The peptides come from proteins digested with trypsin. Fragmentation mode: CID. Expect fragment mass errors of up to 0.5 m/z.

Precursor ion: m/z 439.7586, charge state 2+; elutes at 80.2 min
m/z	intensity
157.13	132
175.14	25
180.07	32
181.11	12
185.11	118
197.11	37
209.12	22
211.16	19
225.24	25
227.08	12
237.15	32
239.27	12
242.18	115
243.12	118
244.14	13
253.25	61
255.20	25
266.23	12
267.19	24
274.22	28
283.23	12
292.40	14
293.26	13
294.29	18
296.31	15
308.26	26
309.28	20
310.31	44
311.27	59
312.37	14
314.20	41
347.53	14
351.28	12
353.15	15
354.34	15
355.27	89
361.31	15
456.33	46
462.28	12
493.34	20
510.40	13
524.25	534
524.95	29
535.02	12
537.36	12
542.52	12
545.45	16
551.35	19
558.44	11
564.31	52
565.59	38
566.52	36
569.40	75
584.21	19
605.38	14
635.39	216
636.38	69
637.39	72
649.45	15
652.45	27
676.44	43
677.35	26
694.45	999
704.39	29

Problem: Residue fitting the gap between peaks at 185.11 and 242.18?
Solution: They sit 57.07 apart, and that matches glycine (G) (residue mass 57.02).

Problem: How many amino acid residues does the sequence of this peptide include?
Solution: Number of residues: 8.

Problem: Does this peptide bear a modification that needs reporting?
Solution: No reportable modification.

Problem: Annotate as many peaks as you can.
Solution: {"y_1 +R": 175.14, "y_2 +V": 274.22, "y_4 +SY": 524.25, "y_5 +L": 637.39, "y_6 +G": 694.45, "b_2 +AL": 185.11, "b_3 +G": 242.18, "b_4 +L": 355.27, "b_7 +SYV": 704.39, "a_2 or y_1-H2O": 157.13}

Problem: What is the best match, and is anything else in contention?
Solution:
1. ALGLSYVR, 0.99

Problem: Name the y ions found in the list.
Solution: y1, y2, y4, y5 and y6.

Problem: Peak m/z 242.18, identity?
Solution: The ion b_3 accounts for m/z 242.18: the first 3 residues (ALG), charge 1+.

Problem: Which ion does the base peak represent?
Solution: m/z 694.45, ion y_6, the last 6 residues (GLSYVR), charge 1+.

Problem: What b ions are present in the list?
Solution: b2, b3, b4 and b7.